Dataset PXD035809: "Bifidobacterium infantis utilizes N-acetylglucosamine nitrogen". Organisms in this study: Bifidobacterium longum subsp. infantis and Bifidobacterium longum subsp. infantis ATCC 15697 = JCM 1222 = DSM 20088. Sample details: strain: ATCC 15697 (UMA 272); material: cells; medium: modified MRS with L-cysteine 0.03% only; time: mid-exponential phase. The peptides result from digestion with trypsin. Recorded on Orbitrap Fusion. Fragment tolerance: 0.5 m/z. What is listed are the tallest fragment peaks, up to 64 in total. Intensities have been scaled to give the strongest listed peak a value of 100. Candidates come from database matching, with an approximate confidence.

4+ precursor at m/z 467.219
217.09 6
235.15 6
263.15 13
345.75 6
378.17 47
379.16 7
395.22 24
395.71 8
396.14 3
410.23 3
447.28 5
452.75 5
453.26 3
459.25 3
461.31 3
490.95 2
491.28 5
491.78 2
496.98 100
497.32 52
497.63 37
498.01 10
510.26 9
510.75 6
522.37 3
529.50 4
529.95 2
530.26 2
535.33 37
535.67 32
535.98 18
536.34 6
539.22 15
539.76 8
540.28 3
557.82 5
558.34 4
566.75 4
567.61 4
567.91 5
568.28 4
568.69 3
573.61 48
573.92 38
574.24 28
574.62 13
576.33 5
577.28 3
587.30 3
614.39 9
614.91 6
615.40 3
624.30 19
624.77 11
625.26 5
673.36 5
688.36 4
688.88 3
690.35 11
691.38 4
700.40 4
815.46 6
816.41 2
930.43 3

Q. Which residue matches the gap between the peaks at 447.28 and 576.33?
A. Here the gap is 129.05, a match for glutamate (E) with its residue mass of 129.04.

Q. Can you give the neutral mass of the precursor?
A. Computed: 1864.847 Da. Method: (m/z − 1.00728) × 4.

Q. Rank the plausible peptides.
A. FDDIKDIDDVNEYHK - 0.99

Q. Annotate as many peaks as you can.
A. 447.28 (y(3)), 576.33 (y(4)), 690.35 (y(5)), 395.22 (y(6) 2+), 452.75 (y(7) 2+), 510.26 (y(8) 2+), 566.75 (y(9) 2+), 624.30 (y(10) 2+), 688.36 (y(11) 2+), 496.98 (y(12) 3+), 535.33 (y(13) 3+), 573.61 (y(14) 3+), 263.15 (b(2)), 378.17 (b(3)), 491.28 (b(4)), 539.22 (b(9) 2+), 574.24 (b(14) 3+), 235.15 (a(2)), 379.16 (b(3) isotope), 577.28 (y(4) isotope), 691.38 (y(5) isotope)

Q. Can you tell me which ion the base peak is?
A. m/z 496.98: y(12) 3+, the last 12 residues (IKDIDDVNEYHK), charge 3+.

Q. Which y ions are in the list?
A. y3, y4, y5, y6, y7, y8, y9, y10, y11, y12, y13 and y14.